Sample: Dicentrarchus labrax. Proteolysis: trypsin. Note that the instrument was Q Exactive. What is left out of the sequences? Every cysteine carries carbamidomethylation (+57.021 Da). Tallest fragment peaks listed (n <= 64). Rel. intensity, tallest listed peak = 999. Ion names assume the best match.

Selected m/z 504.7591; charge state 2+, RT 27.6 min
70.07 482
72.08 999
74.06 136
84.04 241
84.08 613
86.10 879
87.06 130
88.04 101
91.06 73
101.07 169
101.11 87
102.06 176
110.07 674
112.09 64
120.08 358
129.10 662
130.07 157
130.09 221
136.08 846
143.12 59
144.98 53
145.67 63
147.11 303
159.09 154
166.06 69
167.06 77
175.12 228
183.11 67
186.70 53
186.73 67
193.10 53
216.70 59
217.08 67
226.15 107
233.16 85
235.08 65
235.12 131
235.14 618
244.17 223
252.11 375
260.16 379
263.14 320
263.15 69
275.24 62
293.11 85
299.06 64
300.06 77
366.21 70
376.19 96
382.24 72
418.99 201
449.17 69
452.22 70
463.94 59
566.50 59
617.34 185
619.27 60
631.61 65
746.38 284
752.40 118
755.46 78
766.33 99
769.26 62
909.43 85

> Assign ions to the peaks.
imm. V = 72.08; imm. E-H2O = 84.04; imm. L/I = 86.10; imm. N = 87.06; imm. Q = 101.07; imm. E = 102.06; imm. R-NH3 = 112.09; imm. Y = 136.08; y1 = 175.12; a2 = 235.14; b2 = 263.14; y3 = 376.19; y5 = 617.34; y6 = 746.38

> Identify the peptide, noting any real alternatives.
VYELQSNR, highly likely, 95%

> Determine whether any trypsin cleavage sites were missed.
No site was missed.